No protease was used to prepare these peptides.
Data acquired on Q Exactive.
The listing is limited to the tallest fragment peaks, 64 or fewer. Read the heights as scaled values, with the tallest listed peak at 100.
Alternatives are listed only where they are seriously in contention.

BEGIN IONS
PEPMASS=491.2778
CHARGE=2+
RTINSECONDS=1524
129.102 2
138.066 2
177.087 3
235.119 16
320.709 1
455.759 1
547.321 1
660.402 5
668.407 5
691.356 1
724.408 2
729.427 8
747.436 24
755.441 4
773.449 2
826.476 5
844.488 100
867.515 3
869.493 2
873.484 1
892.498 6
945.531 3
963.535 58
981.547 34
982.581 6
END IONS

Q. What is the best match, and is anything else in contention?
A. HPSIRTLSA
Est. probability: 0.99

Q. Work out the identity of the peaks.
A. 177.087: y2, 235.119: b2, 547.321: y5, 660.402: y6, 668.407: int. PSIRTL, 729.427: y7-H2O, 747.436: y7, 826.476: y8-H2O, 844.488: y8, 892.498: b8, 981.547: precursor

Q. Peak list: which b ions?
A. b2 and b8.